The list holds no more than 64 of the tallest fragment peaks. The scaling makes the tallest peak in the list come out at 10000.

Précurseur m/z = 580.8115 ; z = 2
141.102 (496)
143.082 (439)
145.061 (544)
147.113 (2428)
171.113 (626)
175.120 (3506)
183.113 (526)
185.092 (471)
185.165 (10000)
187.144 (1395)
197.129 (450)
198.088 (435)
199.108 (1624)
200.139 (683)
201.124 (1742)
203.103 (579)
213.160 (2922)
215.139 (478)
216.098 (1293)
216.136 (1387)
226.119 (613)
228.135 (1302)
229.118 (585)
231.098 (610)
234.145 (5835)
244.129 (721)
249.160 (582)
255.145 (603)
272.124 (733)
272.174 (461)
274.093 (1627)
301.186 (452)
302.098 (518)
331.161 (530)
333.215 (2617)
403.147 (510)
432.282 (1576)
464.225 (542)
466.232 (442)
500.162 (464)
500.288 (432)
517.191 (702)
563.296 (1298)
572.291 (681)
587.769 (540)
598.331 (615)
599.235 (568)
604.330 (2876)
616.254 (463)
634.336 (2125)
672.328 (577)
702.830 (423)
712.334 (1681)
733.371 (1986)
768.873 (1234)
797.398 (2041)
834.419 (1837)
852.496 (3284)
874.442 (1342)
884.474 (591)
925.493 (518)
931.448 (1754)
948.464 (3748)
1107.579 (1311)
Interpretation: VLNTEGDVVSK
Match probability: 99%
Modifications: none
Formula: C49H85N13O19
Mass error: -0.0 ppm
Share of listed intensity explained: 51%
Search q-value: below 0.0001
Taxon: Equus caballus
Order not fixed by the main ion series: V1-L2, G6-D7
Peak annotations:
m/z 147.113: y1
m/z 185.165: a2
m/z 198.088: int. NT-H2O
m/z 200.139: int. LN-CO
m/z 203.103: int. TE-CO
m/z 213.160: b2
m/z 216.098: int. NT
m/z 216.136: y2-H2O
m/z 228.135: int. LN
m/z 231.098: int. TE
m/z 234.145: y2
m/z 272.124: int. GDV
m/z 302.098: int. EGD
m/z 333.215: y3
m/z 403.147: int. TEGD
m/z 432.282: y4
m/z 604.330: y6
m/z 733.371: y7
m/z 834.419: y8
m/z 948.464: y9
Likely interfering peptide: SGNLTEDDKHNNAKYAVSMAR (4+), giving b2 145.061, y1 175.120, y4 464.225, y5 563.296, y6 634.336, y7 797.398, y8 925.493

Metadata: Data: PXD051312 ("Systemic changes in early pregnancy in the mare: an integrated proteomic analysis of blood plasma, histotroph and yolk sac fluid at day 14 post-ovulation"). In terms of species, the sample is from Equus caballus. Protease for the digest: trypsin. Fragmentation technique: HCD.